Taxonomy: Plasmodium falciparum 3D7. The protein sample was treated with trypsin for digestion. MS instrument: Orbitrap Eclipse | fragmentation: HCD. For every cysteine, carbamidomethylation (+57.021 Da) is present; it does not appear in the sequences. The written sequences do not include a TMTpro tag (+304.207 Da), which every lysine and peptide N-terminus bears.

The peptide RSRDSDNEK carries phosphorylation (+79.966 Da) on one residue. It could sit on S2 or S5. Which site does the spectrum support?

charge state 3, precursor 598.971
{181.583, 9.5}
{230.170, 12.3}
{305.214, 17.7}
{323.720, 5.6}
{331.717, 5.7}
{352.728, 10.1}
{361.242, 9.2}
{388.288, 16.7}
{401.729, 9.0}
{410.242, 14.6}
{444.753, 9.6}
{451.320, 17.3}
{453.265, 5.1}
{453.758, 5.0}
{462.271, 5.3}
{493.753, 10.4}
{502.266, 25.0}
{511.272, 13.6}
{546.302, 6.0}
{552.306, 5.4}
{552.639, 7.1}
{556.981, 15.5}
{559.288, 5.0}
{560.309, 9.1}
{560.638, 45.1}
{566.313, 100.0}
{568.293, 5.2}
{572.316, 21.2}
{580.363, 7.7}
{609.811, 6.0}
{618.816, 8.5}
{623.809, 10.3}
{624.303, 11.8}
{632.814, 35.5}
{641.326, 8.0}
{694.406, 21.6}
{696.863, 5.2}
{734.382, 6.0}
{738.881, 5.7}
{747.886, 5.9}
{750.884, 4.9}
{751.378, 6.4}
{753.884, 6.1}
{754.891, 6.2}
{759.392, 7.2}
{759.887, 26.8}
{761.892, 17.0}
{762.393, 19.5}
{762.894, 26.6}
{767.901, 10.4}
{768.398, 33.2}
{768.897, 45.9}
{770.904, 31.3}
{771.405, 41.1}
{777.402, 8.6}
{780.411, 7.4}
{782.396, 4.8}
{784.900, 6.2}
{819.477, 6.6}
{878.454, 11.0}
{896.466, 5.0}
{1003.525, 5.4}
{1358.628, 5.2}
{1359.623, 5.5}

The position is S5, as in RSRDS[Phospho]DNEK. With the modification on S5 there is a fit to b3^2 at 352.728, b4^2 at 410.242 and b4 at 819.477; with it on S2 there is not.

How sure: firm
Annotated peaks: 451.320 is y1 +K | 580.363 is y2 +E | 694.406 is y3 +N | 352.728 is b3^2 +RSR | 819.477 is b4 +D | 410.242 is b4^2 | 878.454 is y5-H3PO4 | 618.816 is y8-H3PO4^2 | 401.729 is b4-NH3^2 | 444.753 is b5-H3PO4^2 | 1003.525 is b6-H3PO4 | 502.266 is b6-H3PO4^2 | 559.288 is b7-H3PO4^2 | 623.809 is b8-H3PO4^2 | 566.313 is precursor-H3PO4^3 | 305.214 is cleaved tag